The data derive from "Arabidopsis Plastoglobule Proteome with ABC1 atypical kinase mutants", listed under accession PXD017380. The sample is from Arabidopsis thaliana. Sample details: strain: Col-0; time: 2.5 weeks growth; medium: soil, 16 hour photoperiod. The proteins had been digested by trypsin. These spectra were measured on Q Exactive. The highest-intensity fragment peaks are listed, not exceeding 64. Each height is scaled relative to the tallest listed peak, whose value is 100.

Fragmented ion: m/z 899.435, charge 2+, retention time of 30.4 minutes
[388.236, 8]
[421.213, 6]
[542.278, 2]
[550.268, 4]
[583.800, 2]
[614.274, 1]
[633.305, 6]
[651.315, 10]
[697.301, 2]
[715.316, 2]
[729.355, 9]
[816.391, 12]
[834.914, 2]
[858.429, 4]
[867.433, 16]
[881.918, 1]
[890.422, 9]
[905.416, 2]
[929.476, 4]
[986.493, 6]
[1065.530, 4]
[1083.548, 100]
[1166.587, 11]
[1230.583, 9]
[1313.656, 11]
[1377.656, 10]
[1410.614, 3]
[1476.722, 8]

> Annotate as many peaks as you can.
388.236: y4, 729.355: y7 +PED, 816.391: y8 +S, 929.476: y9 +L, 986.493: y10 +G, 1083.548: y11 +P, 542.278: y11 2+, 1230.583: y12 +M[Oxidation], 1377.656: y13 +F, 834.914: y15 2+ +KY, 421.213: b3 +EKY, 715.316: b5 +FM[Oxidation], 1410.614: b12, 1065.530: y11-H2O, 1166.587: y12-CH4SO, 1313.656: y13-CH4SO, 1476.722: y14-CH4SO, 550.268: b4-H2O, 651.315: b5-CH4SO, 697.301: b5-H2O, 867.433: precursor-CH4SO 2+, 890.422: precursor-H2O 2+

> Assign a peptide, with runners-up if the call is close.
1) EKYFM[Oxidation]PGLSPEDAAAR (almost certain)

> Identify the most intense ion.
The ion y11 gives the peak at m/z 1083.548; it corresponds to the last 11 residues (PGLSPEDAAAR), charge 1+.

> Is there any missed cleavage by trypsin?
1 skipped, after K2.